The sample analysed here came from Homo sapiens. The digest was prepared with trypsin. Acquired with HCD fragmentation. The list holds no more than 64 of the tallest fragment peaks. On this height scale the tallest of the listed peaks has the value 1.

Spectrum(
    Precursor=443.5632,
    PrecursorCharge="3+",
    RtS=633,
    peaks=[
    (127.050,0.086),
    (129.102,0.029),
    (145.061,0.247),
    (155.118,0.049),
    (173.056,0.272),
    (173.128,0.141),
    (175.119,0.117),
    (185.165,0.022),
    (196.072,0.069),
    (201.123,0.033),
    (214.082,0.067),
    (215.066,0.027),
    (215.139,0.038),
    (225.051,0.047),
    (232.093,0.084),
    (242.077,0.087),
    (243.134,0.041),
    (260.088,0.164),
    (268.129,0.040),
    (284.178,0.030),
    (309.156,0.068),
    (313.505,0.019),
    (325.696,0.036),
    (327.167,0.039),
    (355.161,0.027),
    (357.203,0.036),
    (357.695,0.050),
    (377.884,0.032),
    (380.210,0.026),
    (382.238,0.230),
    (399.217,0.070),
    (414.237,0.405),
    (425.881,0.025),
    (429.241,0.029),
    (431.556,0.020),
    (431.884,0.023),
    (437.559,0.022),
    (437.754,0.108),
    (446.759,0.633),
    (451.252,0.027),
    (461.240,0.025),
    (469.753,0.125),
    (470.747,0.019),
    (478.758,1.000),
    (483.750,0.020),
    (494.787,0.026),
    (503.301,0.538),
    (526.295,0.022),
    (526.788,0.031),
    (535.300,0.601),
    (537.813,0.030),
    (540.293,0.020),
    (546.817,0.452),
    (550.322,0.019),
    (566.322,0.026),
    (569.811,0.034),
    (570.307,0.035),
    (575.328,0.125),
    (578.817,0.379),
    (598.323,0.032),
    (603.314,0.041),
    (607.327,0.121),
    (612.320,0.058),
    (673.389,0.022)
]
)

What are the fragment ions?
y1 +R at 175.119, y4^2 +VHR at 284.178, y5^2 +M(+15.99) at 357.695, y6^2 +L at 414.237, y7^2 +E at 478.758, y8^2 +L at 535.300, y8^3 at 357.203, y9^2 +S at 578.817, y10^2 +G at 607.327, b2 +DG at 173.056, b3 +S at 260.088, y3-NH3 at 451.252, y4-NH3 at 550.322, y5-CH4SO^2 at 325.696, y6-CH4SO^2 at 382.238, y7-CH4SO^2 at 446.759, y7-H2O^2 at 469.753, y8-CH4SO^2 at 503.301, y8-H2O^2 at 526.295, y8-NH3^2 at 526.788, y9-CH4SO^2 at 546.817, y9-H2O^2 at 569.811, y9-NH3^2 at 570.307, y10-CH4SO^2 at 575.328, y10-H2O^2 at 598.323, b3-H2O at 242.077, b4-H2O at 355.161, a2 at 145.061, a3 at 232.093, p-H2O^3 at 437.559, internal-SL-CO at 173.128, internal-SL at 201.123, internal-LE-CO at 215.139, internal-LE at 243.134

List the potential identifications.
1. DGSLELM(+15.99)VHRR | confident